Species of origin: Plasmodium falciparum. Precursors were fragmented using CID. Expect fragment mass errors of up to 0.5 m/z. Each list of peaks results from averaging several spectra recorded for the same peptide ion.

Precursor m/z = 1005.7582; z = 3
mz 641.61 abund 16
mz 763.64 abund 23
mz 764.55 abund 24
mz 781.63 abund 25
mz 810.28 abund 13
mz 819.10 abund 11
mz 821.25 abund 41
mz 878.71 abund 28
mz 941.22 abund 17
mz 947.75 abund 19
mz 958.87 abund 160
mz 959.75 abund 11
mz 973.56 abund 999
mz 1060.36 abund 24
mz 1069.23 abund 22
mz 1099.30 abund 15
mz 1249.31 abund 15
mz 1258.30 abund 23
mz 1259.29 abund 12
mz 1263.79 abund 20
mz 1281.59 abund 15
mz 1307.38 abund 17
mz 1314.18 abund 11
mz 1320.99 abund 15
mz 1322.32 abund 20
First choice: NYNS(ph)NKKETTDDEDEQQDQHLQQK (prob. 40%); else NYNSNKKET(ph)TDDEDEQQDQHLQQK (prob. 20%); else NYNSNKKETT(ph)DDEDEQQDQHLQQK (prob. 20%)
Localization is not certain.
Assignments for the leading candidate:
p-H3PO4+++: 973.56
y13++: 821.25
y14++: 878.71
y6+: 781.63
y6-NH3+: 764.55
b17++: 1060.36
y12++: 763.64
b21-H3PO4++: 1258.30
b18-H3PO4++: 1069.23
b22-H3PO4++: 1322.32